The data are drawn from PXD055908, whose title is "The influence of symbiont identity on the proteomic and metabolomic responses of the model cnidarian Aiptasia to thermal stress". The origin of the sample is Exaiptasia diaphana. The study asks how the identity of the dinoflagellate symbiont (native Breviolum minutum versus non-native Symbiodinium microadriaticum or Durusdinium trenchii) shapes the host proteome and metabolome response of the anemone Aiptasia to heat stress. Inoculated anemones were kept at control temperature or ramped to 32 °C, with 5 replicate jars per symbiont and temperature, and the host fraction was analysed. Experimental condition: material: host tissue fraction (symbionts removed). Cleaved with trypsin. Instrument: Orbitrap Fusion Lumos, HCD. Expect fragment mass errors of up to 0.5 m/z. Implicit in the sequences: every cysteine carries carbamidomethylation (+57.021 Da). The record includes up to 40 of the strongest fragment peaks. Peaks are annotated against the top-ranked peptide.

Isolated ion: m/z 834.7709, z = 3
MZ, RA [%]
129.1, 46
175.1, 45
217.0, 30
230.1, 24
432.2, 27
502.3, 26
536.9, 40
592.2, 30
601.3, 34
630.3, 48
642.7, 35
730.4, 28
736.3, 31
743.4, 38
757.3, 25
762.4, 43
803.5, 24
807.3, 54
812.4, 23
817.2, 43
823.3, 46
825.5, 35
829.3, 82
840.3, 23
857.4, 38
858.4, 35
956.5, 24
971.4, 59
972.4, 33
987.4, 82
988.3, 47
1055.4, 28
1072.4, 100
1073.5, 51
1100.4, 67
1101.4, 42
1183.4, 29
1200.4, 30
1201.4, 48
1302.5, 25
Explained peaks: y1 +R (175.1) | y4 +QAK (502.3) | y5 +Q (630.3) | y6 +L (743.4) | y7 +N (857.4) | y8 +N (971.4) | y9 +T (1072.4) | y9++ (536.9) | y10 +Q (1200.4) | b2 +SE (217.0) | b7 (757.3) | b9 +TE (987.4) | b11 +LT (1201.4) | b11++ (601.3) | b12 +T (1302.5) | y9-NH3 (1055.4) | b8-H2O (840.3) | b11-H2O++ (592.2) | b15++ or y14++ (823.3) | b10 or b20++ (1100.4) | b11-H2O or y10-NH3 (1183.4) | y8 isotope (972.4) | b9 isotope (988.3) | y9 isotope (1073.5)
First choice: SEAVDRVTELTTQTNNLQQAKR
ID confidence: 99%
Competing matches: n/a
Mods: none
Elemental formula: C102H176N34O39
Calculated monoisotopic mass: 2501.2834 Da
Error: +3.0 ppm
Explained intensity: 63%
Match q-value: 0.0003